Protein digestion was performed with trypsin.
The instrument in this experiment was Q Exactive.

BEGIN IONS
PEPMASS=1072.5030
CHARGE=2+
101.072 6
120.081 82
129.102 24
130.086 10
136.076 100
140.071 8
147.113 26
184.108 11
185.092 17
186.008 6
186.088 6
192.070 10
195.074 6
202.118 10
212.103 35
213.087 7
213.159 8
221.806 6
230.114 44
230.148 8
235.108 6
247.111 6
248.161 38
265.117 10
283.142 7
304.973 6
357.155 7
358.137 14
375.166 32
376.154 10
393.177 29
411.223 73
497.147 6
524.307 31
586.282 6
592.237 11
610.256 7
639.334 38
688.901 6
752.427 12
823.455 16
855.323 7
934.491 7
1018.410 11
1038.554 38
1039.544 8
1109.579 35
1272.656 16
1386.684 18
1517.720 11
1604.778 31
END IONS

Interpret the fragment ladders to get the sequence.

Since the precursor at m/z 1072.5030 has charge 2+, its neutral mass is 2142.991 Da.

Start at 19.018 (water plus a proton) and follow the y series from the C-terminus:
y1 147.113: +128.095 = K
y2 248.161: +101.048 = T
y3 411.223: +163.062 = Y
y4 524.307: +113.084 = L/I
y5 639.334: +115.027 = D
y6 752.427: +113.093 = L/I
y7 823.455: +71.028 = A
y9 1038.554: +215.099 = a gap (could be N + T, or Q + S, in either order)
y10 1109.579: +71.025 = A
y11 1272.656: +163.077 = Y
y12 1386.684: +114.028 = N
y13 1517.720: +131.036 = M
Taking the last y ion from MH+ leaves 626.28 = residues left unassigned

Stepping through the b ions from the N-terminus, beginning from a proton (1.007):
b2 230.114: +229.107 = a gap (could be Q + T, in either order)
b3 393.177: +163.063 = Y

Given the precursor mass, the b ion at 393.177 and the y ion at 1517.720 break bonds that are 234.11 apart: a gap (could be A + Y, or F + S, or H + P, in either order)

That gives <gap 229.107>Y<gap 234.11>MNYA<gap 215.099>ALDLYTK; these steps do not settle the rest. L is written for L/I.

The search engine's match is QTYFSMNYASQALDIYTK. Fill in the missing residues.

QT accounts for the 229.107 gap (calc. 229.106).
FS accounts for the 234.11 gap (calc. 234.100).
SQ accounts for the 215.099 gap (calc. 215.091).
The whole peptide comes to 2142.993 Da, against 2142.991 measured.

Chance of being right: 99%
Peaks accounted for: 101.072 is a1, 120.081 is imm F, 129.102 is y1-H2O, 130.086 is y1-NH3, 136.076 is imm Y, 147.113 is y1, 202.118 is a2, 212.103 is b2-H2O, 213.087 is b2-NH3, 230.114 is b2, 230.148 is y2-H2O, 235.108 is FS internal, 248.161 is y2, 265.117 is TY internal, 375.166 is b3-H2O, 376.154 is b3-NH3, 393.177 is b3, 411.223 is y3, 524.307 is y4, 610.256 is b5-NH3, 639.334 is y5, 752.427 is y6, 823.455 is y7, 855.323 is b7-NH3, 934.491 is y8-NH3, 1018.410 is b8-NH3, 1038.554 is y9, 1109.579 is y10, 1272.656 is y11, 1386.684 is y12, 1517.720 is y13, 1604.778 is y14